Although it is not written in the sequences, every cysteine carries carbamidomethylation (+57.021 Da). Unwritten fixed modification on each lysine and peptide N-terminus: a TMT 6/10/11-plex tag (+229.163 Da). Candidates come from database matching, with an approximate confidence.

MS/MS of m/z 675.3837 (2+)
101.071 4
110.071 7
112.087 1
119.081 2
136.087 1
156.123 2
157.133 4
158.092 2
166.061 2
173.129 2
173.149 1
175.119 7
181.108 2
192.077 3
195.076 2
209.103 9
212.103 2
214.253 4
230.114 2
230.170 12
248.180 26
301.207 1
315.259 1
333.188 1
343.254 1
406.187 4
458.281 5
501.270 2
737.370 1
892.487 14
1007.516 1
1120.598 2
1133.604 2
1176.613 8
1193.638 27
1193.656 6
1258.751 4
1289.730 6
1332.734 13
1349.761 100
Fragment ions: 175.119 = y1 +R, 406.187 = y3 +AC, 892.487 = y5 +KE, 1007.516 = y6 +D, 343.254 = b1 +I, 458.281 = b2 +D, 158.092 = y1-NH3, 315.259 = a1, 1349.761 = p, 112.087 = imm R-NH3, 230.170 = intact tag
Peptide candidates:
1. IDKEACR 0.90
Modifications: only the fixed ones
Theoretical neutral mass: 1348.7539 Da
Mass error: -0.8 ppm
Matched intensity: 50%
Backbone bonds with an ion: 4 of 6
From protein: Coactosin-like protein (COTL1, Q14019)
Taxon: Homo sapiens
Neutral mass: 1348.753 Da
Order not shown by the fragments: K3-E4, A5-C6

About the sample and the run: Sample from Homo sapiens. Conditions of this sample: material: esophageal biopsy; multiplexed: Barrett's esophagus, paired adjacent normal and non-Barrett's control biopsies. The digesting enzyme was trypsin. Mass spectrometer used: Q Exactive HF-X. These are deconvoluted peaks, so an ion of higher charge, the precursor included, can appear at its 1+ m/z.